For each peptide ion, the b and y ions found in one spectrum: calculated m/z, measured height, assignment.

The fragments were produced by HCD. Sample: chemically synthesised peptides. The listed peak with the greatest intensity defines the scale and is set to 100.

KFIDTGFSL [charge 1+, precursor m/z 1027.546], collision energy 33
219.134 28 y2
276.171 46 b2
389.255 100 b3
504.282 93 b4
605.329 33 b5
662.351 46 b6
809.419 84 b7
896.451 42 b8

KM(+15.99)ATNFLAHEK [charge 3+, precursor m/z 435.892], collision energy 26
147.113 4 y1
207.111 2 y3++
242.629 6 y4++
276.155 9 y2
299.171 10 y5++
355.171 6 b6++
372.706 10 y6++
411.713 3 b7++
413.214 20 y3
429.727 1 y7++
448.222 6 b4
484.251 100 y4
515.761 6 b9++
562.265 51 b5
580.282 4 b10++
589.287 10 y10++
597.336 45 y5
709.334 43 b6
744.404 12 y6
822.418 2 b7
858.447 2 y7

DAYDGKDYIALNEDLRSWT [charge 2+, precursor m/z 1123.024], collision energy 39
187.071 17 b2
350.135 11 b3
465.162 7 b4
522.183 3 b5
549.278 10 y4
650.278 9 b6
662.362 100 y5
765.305 24 b7
777.389 11 y6
906.432 5 y7
928.368 7 b8
1020.474 21 y8
1133.559 24 y9
1204.596 59 y10
1317.680 25 y11
1480.743 25 y12
1595.770 19 y13
1780.886 5 y15